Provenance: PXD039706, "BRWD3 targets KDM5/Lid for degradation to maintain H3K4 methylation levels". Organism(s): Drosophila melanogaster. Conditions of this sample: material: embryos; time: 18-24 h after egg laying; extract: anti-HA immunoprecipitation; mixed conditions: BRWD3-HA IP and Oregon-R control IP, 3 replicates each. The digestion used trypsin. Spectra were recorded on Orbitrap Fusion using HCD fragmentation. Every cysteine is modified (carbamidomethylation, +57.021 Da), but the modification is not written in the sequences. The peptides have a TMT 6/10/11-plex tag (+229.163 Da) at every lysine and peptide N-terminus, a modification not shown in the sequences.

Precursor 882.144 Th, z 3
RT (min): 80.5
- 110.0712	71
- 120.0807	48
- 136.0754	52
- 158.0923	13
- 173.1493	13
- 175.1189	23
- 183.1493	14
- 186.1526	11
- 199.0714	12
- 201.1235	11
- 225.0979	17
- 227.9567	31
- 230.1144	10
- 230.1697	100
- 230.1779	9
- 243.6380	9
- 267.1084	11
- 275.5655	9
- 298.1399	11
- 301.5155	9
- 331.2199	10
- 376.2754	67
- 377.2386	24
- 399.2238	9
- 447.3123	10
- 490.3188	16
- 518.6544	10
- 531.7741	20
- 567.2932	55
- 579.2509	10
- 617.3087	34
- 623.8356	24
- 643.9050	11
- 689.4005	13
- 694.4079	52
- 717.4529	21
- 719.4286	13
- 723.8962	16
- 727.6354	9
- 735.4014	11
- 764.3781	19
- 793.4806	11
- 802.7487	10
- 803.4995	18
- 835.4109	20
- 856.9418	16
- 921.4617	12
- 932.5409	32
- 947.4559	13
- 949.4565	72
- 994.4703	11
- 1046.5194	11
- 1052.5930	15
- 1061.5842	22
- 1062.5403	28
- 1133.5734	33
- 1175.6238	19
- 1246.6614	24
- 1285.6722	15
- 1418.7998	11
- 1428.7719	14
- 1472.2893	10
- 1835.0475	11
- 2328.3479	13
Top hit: YRPSGLDDLISHEEIISTITR, probable, 90%
Formula: C113[13C]4H191N30[15N]O38
Calculated mass: 2643.4071 Da
Bonds covered: 8 of 20
Taxon: Drosophila melanogaster
Measured neutral mass: 2643.410 Da
Ions assigned:
175.12 y1
803.50 y7
932.54 y8
1061.58 y9
1285.67 y11
1133.57 b8
567.29 b8^2+
1246.66 b9
623.84 b9^2+
723.90 b11^2+
856.94 b13^2+
921.46 b14^2+
158.09 y1-NH3
1428.77 b11-H2O
110.07 imm H
136.08 imm Y
230.17 cleaved tag